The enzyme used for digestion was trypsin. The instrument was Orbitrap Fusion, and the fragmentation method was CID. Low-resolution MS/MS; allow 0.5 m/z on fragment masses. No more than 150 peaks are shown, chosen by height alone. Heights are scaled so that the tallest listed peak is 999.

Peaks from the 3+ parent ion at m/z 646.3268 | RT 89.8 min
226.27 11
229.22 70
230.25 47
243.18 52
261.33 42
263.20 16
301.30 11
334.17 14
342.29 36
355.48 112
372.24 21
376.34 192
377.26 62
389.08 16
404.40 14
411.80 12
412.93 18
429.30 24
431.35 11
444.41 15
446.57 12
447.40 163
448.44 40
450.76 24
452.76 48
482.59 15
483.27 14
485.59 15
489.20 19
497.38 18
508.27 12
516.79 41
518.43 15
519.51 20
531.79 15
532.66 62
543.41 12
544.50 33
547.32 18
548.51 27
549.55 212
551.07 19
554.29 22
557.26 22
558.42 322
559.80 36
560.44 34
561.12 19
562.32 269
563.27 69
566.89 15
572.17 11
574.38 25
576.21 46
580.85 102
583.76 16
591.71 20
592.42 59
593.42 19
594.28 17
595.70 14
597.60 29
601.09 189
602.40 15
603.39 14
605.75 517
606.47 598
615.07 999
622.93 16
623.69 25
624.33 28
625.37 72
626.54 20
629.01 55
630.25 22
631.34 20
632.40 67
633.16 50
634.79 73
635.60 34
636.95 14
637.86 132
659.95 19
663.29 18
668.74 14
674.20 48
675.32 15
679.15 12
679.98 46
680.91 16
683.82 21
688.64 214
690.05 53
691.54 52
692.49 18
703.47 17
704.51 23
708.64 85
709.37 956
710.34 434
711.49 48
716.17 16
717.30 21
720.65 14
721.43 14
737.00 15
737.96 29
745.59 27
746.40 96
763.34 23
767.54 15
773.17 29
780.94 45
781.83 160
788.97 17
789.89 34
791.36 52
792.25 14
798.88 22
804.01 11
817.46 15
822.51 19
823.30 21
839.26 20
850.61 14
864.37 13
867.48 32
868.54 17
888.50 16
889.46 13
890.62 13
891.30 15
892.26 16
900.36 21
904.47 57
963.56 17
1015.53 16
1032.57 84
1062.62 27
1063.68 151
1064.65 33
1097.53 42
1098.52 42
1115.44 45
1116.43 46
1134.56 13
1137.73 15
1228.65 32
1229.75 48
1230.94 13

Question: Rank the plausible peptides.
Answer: NQVAM[+15.9949]NPENTIFDAK[+229.1629]
Chance of being right: 99%
Other contenders: none

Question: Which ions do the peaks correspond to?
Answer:
* 615.07 = b11^2
* 709.37 = y4
* 605.75 = b11-H2O^2
* 710.34 = y4 13C
* 558.42 = b10^2
* 562.32 = y3
* 688.64 = b12^2
* 549.55 = b10-H2O^2
* 376.34 = y1
* 447.40 = y2
* 781.83 = b14^2
* 355.48 = y4^2
* 563.27 = y3 13C
* 632.40 = y9^2
* 377.26 = y1 13C
* 243.18 = b2
* 674.20 = b6
* 1115.44 = b10
* 448.44 = y2 13C
* 342.29 = b3
* 1228.65 = b11
* 900.36 = b8
* 675.32 = b6 13C

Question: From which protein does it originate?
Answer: Heat shock cognate 70 kDa protein (PAPYR_3570, A0ABQ8ULX2), residues 60 to 74 (not unique: other genes encoding it, 1).